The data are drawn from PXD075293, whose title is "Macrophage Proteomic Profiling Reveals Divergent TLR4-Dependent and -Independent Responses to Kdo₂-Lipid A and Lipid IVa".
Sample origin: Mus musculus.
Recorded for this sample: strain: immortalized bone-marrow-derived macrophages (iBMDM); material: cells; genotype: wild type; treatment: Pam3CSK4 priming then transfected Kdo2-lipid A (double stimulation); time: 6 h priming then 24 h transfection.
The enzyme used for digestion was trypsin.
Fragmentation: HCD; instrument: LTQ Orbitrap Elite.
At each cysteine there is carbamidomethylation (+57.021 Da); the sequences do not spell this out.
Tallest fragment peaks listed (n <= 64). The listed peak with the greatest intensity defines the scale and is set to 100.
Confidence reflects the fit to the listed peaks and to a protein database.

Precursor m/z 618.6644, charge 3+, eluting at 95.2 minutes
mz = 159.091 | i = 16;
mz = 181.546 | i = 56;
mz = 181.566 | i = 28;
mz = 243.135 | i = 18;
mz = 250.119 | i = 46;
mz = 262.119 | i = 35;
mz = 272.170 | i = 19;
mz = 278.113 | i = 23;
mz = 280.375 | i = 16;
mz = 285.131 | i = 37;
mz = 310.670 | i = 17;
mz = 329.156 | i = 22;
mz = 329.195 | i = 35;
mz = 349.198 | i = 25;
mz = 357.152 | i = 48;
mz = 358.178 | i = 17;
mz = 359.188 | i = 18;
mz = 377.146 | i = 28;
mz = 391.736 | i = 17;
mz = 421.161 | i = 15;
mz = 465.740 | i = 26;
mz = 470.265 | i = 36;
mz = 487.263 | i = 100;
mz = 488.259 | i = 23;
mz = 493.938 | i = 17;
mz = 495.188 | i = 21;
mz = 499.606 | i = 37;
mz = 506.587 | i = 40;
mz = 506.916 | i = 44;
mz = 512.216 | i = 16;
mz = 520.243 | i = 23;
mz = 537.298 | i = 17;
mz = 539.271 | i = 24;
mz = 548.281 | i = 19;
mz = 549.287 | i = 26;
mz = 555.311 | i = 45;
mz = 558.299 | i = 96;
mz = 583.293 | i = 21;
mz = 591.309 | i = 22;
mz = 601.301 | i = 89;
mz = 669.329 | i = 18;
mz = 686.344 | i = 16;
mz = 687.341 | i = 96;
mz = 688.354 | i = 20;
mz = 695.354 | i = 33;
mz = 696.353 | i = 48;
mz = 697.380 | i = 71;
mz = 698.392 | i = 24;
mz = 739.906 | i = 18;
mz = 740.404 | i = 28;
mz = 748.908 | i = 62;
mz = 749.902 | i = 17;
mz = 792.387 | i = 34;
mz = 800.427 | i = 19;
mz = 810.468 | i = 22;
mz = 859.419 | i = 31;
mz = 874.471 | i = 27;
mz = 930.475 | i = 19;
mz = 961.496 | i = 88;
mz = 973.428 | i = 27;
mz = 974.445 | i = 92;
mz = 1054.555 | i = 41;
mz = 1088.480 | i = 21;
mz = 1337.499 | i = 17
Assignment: (pyro)-QFVPTKIEQIEAGTPGR (probable)
Modified residues: cyclisation to pyroglutamate on the N-terminus
Calculated mass: 1852.9683 Da
Intensity explained: 26%
Backbone bonds with an ion: 6 of 16
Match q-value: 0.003
Organism: Mus musculus
Measured neutral mass: 1852.971 Da
Order not shown by the fragments: Q1-V3, P4-Q9, G13-T14, P15-R17
Peak labels:
- y3, 329.195
- b3, 358.178
- y5, 487.263
- y14+++, 499.606
- y6, 558.299
- y7-H2O, 669.329
- y7, 687.341
- y14-H2O++, 739.906
- y14-NH3++, 740.404
- y14++, 748.908
- y8, 800.427
- b9, 1054.555